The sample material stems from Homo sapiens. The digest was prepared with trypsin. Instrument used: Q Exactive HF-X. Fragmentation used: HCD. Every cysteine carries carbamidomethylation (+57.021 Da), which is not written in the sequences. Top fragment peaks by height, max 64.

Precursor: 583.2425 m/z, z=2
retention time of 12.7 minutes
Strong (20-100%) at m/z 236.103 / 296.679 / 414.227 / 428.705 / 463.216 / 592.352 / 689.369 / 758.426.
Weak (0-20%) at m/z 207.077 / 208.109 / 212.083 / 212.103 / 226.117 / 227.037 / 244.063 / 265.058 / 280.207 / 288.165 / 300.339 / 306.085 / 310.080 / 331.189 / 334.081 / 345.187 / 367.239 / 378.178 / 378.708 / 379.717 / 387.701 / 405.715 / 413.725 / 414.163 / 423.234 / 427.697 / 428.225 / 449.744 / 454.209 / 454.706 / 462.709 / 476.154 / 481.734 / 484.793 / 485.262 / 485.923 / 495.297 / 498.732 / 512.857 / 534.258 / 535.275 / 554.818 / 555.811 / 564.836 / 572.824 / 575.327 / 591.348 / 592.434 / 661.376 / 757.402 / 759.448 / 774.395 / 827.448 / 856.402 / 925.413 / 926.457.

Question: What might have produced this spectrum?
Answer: AAS(ph)PS(ph)PQSVR(+6)
Reliability: confident

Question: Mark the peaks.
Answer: b3-H3PO4 212.10, int. PQ 226.12, int. S(ph)P 265.06, y2 280.21, y5-NH3^2 288.17, y5^2 296.68, b3 310.08, y6-H3PO4^2 331.19, y3 367.24, y7-H3PO4^2 379.72, y7^2 428.71, y8-H3PO4^2 463.22, b5-H3PO4 476.15, y4 495.30, y9-H3PO4^2 498.73, precursor-H3PO4^2 534.26, y5-NH3 575.33, y5 592.35, y6-H3PO4 661.38, y7-H3PO4 758.43, y7 856.40

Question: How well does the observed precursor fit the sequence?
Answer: Theoretical m/z = 583.2409, thus error = +2.7 ppm.

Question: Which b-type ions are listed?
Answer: b3.